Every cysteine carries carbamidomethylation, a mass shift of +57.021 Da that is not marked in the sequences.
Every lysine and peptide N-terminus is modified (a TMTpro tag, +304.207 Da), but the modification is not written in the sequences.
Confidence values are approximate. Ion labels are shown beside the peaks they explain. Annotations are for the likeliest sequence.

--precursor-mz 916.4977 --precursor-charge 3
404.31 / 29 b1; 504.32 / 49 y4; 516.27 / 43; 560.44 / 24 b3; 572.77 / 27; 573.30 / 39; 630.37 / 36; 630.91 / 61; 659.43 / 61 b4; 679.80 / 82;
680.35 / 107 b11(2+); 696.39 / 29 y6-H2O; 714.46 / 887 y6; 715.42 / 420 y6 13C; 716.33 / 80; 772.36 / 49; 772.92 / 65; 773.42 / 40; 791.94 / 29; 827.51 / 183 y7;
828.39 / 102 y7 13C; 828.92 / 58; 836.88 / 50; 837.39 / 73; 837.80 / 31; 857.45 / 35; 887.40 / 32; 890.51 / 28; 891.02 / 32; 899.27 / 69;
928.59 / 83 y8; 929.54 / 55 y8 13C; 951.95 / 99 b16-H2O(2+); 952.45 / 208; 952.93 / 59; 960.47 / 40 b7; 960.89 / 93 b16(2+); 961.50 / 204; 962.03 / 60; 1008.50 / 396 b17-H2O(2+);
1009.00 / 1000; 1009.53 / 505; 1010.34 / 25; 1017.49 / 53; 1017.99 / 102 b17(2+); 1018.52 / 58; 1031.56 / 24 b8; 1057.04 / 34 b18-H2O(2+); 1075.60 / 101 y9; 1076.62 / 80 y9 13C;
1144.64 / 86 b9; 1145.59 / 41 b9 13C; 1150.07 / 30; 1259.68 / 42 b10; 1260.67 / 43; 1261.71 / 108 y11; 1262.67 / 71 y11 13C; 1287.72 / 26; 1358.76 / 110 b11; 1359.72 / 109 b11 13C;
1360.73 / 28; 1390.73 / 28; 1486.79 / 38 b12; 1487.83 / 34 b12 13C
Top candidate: VGVVDGEALDVQGEFTLPLSELR - 0.99
PTMs: only the fixed ones; Molecular formula: C116[13C]7H200N28[15N]2O40; Matched intensity: 53%; Bonds covered: 14 of 22; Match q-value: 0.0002; Protein match: Phosphoribosylformylglycinamidine synthase subunit PurL (purL, A0A291QBA2); Residues: 715-737; Species: Streptomyces formicae; Measured neutral mass: 2746.471 Da

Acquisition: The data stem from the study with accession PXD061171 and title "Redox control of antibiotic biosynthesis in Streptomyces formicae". Material from Streptomyces formicae was analysed. Digestion enzyme: trypsin. Data were collected with CID fragmentation on Orbitrap Eclipse. Expect fragment mass errors of up to 0.5 m/z.